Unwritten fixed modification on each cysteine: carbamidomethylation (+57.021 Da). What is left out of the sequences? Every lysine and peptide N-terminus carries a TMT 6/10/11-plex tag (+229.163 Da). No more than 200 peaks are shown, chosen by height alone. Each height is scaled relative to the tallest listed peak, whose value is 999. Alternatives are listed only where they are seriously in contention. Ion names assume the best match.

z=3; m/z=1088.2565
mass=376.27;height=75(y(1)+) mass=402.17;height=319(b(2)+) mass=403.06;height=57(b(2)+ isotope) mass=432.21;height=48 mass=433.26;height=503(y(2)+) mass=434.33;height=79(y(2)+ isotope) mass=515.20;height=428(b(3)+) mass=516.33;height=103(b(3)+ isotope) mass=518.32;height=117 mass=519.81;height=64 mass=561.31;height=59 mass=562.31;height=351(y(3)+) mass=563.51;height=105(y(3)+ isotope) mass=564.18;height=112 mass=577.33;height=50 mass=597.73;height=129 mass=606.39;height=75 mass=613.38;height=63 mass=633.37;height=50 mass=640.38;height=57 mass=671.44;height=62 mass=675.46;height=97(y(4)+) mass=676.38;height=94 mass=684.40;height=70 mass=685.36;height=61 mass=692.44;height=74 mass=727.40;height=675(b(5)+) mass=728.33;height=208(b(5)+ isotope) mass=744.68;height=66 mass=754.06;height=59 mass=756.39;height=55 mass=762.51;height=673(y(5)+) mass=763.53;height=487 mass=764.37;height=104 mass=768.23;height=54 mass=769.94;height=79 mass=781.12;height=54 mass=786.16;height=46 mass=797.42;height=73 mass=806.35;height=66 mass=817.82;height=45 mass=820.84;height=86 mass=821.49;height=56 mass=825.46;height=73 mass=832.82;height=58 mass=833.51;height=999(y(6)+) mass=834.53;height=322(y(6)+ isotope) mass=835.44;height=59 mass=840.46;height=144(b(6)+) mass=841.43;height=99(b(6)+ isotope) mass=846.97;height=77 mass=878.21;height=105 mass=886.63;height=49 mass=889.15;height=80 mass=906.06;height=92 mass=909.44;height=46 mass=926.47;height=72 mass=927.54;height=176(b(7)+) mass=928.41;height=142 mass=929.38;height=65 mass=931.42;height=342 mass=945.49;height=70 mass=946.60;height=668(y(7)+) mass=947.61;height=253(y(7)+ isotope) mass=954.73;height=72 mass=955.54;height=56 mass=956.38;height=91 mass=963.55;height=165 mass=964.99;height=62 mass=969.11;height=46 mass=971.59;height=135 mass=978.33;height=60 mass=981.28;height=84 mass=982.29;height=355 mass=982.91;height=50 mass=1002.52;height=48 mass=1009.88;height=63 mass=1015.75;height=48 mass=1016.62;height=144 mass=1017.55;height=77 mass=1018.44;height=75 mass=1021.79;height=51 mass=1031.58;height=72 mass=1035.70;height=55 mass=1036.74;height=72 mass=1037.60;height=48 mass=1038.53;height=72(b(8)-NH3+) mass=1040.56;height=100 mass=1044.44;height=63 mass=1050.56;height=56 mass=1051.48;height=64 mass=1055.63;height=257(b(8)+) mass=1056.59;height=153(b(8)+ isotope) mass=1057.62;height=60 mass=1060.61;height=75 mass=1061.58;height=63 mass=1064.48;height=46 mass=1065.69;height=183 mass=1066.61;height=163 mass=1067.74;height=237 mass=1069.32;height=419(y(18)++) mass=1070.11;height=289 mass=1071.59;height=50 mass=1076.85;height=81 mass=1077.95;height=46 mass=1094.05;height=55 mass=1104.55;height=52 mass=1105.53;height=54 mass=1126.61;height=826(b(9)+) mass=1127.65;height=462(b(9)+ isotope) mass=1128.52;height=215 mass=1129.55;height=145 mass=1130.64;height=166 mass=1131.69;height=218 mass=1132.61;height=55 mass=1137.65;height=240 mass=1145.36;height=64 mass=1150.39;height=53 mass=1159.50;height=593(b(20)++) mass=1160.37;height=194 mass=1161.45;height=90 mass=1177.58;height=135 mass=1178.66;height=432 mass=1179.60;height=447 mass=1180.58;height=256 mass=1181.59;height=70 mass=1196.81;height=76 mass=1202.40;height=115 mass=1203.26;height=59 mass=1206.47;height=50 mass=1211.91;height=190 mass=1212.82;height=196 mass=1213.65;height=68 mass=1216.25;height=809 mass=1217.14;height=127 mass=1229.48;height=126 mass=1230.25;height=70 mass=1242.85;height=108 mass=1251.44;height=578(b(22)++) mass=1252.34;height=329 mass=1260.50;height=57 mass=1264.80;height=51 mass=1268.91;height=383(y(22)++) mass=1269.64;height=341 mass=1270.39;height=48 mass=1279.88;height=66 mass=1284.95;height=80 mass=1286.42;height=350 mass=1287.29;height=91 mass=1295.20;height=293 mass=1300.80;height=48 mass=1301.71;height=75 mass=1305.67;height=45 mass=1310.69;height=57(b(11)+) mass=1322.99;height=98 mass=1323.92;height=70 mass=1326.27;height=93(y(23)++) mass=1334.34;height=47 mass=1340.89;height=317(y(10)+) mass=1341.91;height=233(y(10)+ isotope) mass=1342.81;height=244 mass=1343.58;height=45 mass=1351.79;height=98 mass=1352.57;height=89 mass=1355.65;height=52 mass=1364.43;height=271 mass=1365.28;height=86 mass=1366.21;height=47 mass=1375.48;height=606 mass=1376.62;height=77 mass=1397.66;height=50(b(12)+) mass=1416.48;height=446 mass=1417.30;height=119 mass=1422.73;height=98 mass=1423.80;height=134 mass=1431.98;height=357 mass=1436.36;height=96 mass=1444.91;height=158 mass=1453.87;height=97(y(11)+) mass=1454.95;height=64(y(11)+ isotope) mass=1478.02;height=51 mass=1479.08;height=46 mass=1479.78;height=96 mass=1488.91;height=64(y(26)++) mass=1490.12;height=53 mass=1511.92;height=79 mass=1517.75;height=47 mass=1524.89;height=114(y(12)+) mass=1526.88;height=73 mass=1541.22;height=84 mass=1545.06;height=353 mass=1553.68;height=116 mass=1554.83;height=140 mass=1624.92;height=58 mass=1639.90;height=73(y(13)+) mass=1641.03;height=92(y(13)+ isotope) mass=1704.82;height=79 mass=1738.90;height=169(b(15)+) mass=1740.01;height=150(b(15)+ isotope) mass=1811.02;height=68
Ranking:
  GDIPDLSQAPSSLLDALEQHLASLEGK [99%]
Modified residues: only the fixed ones
Monoisotopic mass: 3261.7498 Da
Error: -0.7 ppm
Explained intensity: 38%
Backbone bonds with an ion: 22 of 26
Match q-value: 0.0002
Source protein: Phosphatidylinositol-binding clathrin assembly protein (PICALM, Q13492)
Residues: 262-288
Protein's organism: Homo sapiens
Precursor neutral mass: 3261.748 Da
Residues whose order the peaks leave open: P10-S11, E18-H20

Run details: Taxonomy: Homo sapiens. Digest: trypsin. How were the spectra acquired? On Orbitrap Fusion, using CID. Low-resolution MS/MS; allow 0.5 m/z on fragment masses.